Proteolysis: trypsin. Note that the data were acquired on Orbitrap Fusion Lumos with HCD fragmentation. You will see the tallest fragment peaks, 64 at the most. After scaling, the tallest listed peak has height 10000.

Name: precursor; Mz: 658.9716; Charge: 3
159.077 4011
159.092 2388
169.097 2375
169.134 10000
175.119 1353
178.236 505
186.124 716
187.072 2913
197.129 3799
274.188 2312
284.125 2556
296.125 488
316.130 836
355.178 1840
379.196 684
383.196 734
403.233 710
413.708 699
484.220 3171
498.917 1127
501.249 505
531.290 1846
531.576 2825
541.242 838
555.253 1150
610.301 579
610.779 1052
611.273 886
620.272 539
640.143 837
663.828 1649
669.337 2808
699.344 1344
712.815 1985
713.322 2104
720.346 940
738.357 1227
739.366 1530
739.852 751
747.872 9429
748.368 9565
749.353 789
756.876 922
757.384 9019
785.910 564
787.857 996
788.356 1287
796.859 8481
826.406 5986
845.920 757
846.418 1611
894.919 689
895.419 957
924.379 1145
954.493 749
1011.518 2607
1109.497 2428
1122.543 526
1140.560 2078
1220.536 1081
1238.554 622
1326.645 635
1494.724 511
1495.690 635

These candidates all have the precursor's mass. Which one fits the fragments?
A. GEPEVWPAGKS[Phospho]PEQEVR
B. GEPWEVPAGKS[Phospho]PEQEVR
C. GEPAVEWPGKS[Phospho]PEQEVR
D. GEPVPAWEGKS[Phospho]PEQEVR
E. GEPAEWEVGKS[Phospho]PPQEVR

Option D: GEPVPAWEGKS[Phospho]PEQEVR. The b and y ions that match come to 12 for A, 12 for B, 12 for C, 16 for D and 7 for E.

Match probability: 99%
Fragment matches: {"175.12": "y1", "274.19": "y2", "403.23": "y3", "531.29": "y4", "757.38": "y6", "379.20": "y6++", "924.38": "y7", "1109.50": "y9", "555.25": "y9++", "1238.55": "y10", "712.82": "y11++", "796.86": "y13++", "894.92": "y15++", "187.07": "b2", "284.13": "b3", "383.20": "b4", "826.41": "y7-H3PO4", "413.71": "y7-H3PO4++", "954.49": "y8-H3PO4", "1011.52": "y9-H3PO4", "1140.56": "y10-H3PO4", "1220.54": "y10-H2O", "1326.65": "y11-H3PO4", "663.83": "y11-H3PO4++", "699.34": "y12-H3PO4++", "1494.72": "y13-H3PO4", "747.87": "y13-H3PO4++", "787.86": "y13-H2O++", "159.08": "a2", "169.10": "internal-PA", "169.13": "internal-PV-CO", "186.12": "internal-GK", "197.13": "internal-PV", "316.13": "internal-WE", "355.18": "internal-PAW", "484.22": "internal-PAWE", "501.25": "internal-WEGK", "541.24": "internal-PAWEG", "669.34": "internal-PAWEGK", "159.09": "Imm-W", "713.32": "y11++ 13C", "748.37": "y13-H3PO4++ 13C", "788.36": "y13-H2O++ 13C", "895.42": "y15++ 13C"}